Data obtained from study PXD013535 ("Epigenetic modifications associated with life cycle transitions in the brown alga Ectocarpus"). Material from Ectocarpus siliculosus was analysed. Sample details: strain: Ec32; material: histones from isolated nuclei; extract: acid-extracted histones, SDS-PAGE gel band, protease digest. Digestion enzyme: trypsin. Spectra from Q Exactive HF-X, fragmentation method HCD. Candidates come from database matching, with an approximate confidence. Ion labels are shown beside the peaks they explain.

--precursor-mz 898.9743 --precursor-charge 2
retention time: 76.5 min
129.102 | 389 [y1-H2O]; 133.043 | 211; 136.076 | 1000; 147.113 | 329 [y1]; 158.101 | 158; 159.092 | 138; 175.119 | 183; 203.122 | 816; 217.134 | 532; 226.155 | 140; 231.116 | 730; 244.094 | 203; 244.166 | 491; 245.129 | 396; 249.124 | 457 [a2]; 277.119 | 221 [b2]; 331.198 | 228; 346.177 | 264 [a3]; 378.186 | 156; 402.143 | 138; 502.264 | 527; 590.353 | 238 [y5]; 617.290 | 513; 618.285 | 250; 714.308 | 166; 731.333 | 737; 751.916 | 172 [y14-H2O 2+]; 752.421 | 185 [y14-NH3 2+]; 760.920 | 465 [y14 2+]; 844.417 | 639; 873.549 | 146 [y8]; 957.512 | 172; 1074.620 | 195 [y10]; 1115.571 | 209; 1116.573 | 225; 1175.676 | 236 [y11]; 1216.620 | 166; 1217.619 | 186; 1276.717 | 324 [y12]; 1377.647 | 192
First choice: FEPFTTSNGLITQTLK
P(correct): 90%
Modifications: none | Formula: C82H129N19O26 | Precursor error: -0.9 ppm | Intensity explained: 28% | Backbone bonds with an ion: 7 of 15 | Protein's organism: Ectocarpus siliculosus | Residues whose order the peaks leave open: F1-E2, P3-F4, S7-N8, G9-I11, T12-L15